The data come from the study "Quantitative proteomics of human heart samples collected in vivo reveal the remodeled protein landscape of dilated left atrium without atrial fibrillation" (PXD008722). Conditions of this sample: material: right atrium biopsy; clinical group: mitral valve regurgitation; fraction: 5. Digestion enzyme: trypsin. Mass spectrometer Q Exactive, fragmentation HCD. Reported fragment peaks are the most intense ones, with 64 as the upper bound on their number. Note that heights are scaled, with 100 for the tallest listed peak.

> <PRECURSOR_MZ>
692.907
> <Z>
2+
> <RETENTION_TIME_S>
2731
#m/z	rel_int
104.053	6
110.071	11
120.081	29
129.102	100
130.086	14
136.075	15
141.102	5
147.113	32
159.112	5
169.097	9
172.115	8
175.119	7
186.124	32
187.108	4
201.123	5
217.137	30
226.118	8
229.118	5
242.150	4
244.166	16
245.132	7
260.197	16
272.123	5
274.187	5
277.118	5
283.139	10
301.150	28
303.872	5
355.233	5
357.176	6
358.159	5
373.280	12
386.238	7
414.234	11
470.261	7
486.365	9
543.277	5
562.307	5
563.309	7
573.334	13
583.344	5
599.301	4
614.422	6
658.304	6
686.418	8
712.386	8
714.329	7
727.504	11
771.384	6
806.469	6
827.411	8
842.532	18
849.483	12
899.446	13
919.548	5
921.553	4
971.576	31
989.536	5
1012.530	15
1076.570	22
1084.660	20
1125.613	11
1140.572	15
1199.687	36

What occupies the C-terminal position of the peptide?
Lysine, symbol K.

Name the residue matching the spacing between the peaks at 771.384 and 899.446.
For a gap of 128.062, the match is glutamine (Q), with residue mass 128.059.

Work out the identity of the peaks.
147.113 (y1+) | 260.197 (y2+) | 373.280 (y3+) | 486.365 (y4+) | 614.422 (y5+) | 727.504 (y6+) | 842.532 (y7+) | 971.576 (y8+) | 1084.660 (y9+) | 1199.687 (y10+) | 186.124 (b2+) | 301.150 (b3+) | 414.234 (b4+) | 543.277 (b5+) | 658.304 (b6+) | 771.384 (b7+) | 899.446 (b8+) | 1012.530 (b9+) | 1125.613 (b10+) | 563.309 (b10++) | 129.102 (y1-H2O+) | 130.086 (y1-NH3+) | 169.097 (b2-NH3+) | 283.139 (b3-H2O+) | 386.238 (a4+) | 201.123 (internal DL-CO) | 229.118 (internal DL) | 242.150 (internal LQ) | 355.233 (internal LQI) | 357.176 (internal DLQ) | 358.159 (internal DLE) | 470.261 (internal DLQI)

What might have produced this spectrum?
- GKDLEDLQILIK [99%]

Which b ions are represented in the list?
b2, b3, b4, b5, b6, b7, b8, b9 and b10.

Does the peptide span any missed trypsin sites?
The sequence shows 1: after K2.

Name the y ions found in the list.
y1, y2, y3, y4, y5, y6, y7, y8, y9 and y10.